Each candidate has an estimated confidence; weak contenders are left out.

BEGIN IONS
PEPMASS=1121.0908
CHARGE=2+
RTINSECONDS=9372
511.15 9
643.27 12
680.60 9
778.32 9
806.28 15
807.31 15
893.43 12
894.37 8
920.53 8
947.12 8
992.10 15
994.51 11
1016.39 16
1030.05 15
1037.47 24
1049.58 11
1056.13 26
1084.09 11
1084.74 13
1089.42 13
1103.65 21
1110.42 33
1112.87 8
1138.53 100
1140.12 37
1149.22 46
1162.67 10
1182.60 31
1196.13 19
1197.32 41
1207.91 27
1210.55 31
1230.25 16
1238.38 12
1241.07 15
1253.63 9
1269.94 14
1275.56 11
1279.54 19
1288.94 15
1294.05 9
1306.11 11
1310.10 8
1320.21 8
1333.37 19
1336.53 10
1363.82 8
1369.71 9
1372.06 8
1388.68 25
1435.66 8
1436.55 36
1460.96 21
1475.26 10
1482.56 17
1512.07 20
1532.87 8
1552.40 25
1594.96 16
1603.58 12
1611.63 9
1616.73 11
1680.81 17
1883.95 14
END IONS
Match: (tmt)-VQEGYPMQIEQFWK(tmt) [very likely]
Modifications: a TMT 6/10/11-plex tag on the N-terminus and a TMT 6/10/11-plex tag on K14
Molecular formula: C99[13C]8H159N21[15N]2O27S
Share of listed intensity explained: 11%
Cleavages seen: 6 of 13
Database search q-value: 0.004
Organism: Homo sapiens
Neutral mass: 2240.167 Da
Labelled peaks: 1207.91 (y7) | 1435.66 (y9) | 643.27 (b4) | 806.28 (b5) | 1162.67 (b8) | 1275.56 (b9) | 1532.87 (b11) | 1016.39 (b7-H2O) | 778.32 (a5) | 1112.87 (parent-NH3++)

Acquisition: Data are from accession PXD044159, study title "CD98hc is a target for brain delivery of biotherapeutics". The sample originates from Homo sapiens. The proteins had been digested by trypsin. The fragmentation method was CID, and the measurements were made on Orbitrap Fusion. Expect fragment mass errors of up to 0.5 m/z.